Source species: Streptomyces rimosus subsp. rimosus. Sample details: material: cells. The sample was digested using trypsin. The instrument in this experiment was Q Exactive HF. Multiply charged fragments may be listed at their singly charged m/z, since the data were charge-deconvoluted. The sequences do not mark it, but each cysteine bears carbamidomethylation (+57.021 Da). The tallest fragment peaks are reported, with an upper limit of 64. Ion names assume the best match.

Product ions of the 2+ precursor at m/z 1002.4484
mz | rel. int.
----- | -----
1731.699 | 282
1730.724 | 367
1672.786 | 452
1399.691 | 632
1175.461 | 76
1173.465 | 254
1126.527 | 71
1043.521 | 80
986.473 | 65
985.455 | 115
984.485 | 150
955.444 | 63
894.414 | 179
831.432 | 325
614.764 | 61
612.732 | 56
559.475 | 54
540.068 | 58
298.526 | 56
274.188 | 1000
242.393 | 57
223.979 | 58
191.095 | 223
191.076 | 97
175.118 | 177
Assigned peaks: 175.118 = y1+ +R, 274.188 = y2+ +V, 831.432 = y9+, 1043.521 = y11+ +PD, 1399.691 = y14+ +ARE, 1672.786 = y17+ +ASD, 894.414 = y18++ +D, 1173.465 = b11+, 1730.724 = b18+
Possible peptides:
1) TDDASDAREPDAAAGTADVR (0.90)
PTMs: none
Molecular formula: C78H126N26O36
Monoisotopic mass: 2002.8828 Da
Bond coverage: 7 of 19
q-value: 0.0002
Protein: Integral membrane protein (SRIMR7_24060, A0ABY3Z616)
Species: Streptomyces rimosus
Neutral mass: 2002.882 Da